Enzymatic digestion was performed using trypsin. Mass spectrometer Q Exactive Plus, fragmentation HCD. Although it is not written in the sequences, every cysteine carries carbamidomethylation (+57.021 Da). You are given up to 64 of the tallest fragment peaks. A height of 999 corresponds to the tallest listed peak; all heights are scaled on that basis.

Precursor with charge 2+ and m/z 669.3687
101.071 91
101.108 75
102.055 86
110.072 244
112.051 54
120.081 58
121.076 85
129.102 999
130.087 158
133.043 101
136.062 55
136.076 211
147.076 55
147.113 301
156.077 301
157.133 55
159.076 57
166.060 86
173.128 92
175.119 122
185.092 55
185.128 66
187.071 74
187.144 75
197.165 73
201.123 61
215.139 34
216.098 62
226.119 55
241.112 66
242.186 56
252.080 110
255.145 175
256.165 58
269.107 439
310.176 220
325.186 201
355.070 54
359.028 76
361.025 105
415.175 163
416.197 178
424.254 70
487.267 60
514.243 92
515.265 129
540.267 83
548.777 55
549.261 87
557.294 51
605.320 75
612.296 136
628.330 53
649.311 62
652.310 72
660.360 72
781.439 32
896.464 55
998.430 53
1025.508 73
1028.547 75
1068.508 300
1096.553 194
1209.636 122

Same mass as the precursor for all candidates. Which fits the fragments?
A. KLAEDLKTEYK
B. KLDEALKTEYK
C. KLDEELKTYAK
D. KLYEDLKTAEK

A: KLAEDLKTEYK. The matched b and y ions number 13 for A, 11 for B, 6 for C and 7 for D.

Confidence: 99%
Assignments: y1 (147.113), y2 (310.176), y4 (540.267), y6 (781.439), y7 (896.464), y8 (1025.508), y9 (1096.553), y9++ (548.777), y10 (1209.636), y10++ (605.320), b2 (242.186), b5 (557.294), b9 (1028.547), y1-H2O (129.102), y1-NH3 (130.087), b4-H2O (424.254), a1 (101.108), p-H2O++ (660.360), immonium E (102.055), immonium Y (136.076)